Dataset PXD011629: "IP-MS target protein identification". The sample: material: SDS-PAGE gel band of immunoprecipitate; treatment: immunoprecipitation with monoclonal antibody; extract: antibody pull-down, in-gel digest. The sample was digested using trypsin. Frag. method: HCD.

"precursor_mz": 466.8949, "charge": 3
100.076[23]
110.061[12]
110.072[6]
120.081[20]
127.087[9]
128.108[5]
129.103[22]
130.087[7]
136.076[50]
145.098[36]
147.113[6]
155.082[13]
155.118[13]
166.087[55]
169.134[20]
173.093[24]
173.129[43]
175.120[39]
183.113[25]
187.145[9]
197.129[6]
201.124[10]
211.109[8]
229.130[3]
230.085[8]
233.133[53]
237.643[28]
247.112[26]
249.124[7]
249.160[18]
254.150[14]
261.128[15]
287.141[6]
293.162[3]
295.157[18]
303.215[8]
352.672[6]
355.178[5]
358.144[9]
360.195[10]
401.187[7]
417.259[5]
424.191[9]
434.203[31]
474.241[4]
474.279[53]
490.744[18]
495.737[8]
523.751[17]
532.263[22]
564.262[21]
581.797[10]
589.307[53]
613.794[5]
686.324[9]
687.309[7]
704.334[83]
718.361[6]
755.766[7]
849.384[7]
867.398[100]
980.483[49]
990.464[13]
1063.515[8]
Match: ATVM(ox)LYDDGNKR
Est. probability: 0.99
Modified residues: oxidation on M4
Bond coverage: 10 of 11
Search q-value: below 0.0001
Peak annotations: 136.076 = imm(Y) | 145.098 = a2 | 155.082 = b2-H2O | 173.093 = b2 | 173.129 = int TV-CO | 175.120 = y1 | 183.113 = int TV-H2O | 201.124 = int TV | 229.130 = y4-NH3++ | 233.133 = int M(ox)L-CO | 237.643 = y4++ | 247.112 = int VM(ox) | 254.150 = b3-H2O | 261.128 = int M(ox)L | 295.157 = y5++ | 303.215 = y2 | 352.672 = y6++ | 360.195 = int VM(ox)L | 401.187 = b4-H2O | 417.259 = y3 | 424.191 = int M(ox)LY | 434.203 = y7++ | 474.279 = y4 | 490.744 = y8++ | 532.263 = y9-CH4SO++ | 564.262 = y9++ | 581.797 = y10-CH4SO++ | 589.307 = y5 | 613.794 = y10++ | 686.324 = y6-H2O | 687.309 = y6-NH3 | 704.334 = y6 | 849.384 = y7-H2O | 867.398 = y7 | 980.483 = y8 | 1063.515 = y9-CH4SO